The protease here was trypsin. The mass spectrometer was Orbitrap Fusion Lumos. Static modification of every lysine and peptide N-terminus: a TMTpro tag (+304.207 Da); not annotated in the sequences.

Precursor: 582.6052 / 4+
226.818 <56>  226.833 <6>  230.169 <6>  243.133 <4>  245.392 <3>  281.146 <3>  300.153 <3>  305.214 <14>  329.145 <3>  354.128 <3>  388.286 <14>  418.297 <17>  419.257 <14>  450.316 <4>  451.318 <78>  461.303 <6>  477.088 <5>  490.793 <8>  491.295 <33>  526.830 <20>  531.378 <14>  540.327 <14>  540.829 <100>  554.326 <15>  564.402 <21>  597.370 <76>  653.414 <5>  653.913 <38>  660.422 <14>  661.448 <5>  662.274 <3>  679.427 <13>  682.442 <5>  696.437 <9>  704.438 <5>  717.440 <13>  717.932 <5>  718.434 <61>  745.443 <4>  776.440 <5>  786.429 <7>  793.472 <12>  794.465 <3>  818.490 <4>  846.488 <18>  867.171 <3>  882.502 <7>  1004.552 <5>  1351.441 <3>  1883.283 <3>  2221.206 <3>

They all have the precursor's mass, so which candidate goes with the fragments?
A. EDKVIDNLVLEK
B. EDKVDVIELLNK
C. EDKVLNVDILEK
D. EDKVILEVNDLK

Answer: D
b and y ions matched in the spectrum: 4 for A, 3 for B, 4 for C and 10 for D.

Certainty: 99%
Peak annotations: 451.318 = y1, 564.402 = y2, 679.427 = y3, 793.472 = y4, 491.295 = b3^2, 540.829 = b4^2, 597.370 = b5^2, 653.913 = b6^2, 718.434 = b7^2, 882.502 = b10^2, 776.440 = y4-NH3, 1004.552 = y6-NH3, 243.133 = internal-LE, 329.145 = internal-VND, 305.214 = whole tag